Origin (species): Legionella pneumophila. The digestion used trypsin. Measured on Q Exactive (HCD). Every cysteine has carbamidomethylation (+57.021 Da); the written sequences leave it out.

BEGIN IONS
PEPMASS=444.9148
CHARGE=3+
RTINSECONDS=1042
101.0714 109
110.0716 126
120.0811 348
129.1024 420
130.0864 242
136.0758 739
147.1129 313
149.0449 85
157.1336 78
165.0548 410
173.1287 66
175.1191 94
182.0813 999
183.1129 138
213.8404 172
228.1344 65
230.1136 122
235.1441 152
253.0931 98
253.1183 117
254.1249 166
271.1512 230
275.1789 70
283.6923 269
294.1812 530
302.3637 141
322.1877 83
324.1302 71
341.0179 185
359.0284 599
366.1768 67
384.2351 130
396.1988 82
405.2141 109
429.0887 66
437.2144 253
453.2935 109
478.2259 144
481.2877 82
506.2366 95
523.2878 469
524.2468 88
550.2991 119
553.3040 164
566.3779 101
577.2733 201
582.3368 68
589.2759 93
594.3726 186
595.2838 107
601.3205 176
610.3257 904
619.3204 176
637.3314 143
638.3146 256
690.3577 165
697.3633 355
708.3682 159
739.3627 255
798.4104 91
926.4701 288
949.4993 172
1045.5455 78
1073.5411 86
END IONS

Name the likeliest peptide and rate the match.
1) INRPLTDTQFK, probability 99%

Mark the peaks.
101.0714 (imm. Q) | 120.0811 (imm. F) | 129.1024 (y1-H2O) | 130.0864 (y1-NH3) | 147.1129 (y1) | 228.1344 (b2) | 294.1812 (y2) | 384.2351 (b3) | 405.2141 (y3-NH3) | 453.2935 (a4) | 481.2877 (b4) | 523.2878 (y4) | 553.3040 (y9(2+)) | 566.3779 (a5) | 594.3726 (b5) | 601.3205 (y10-H2O(2+)) | 610.3257 (y10(2+)) | 638.3146 (y5) | 739.3627 (y6) | 949.4993 (y8)

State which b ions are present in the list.
b2, b3, b4 and b5.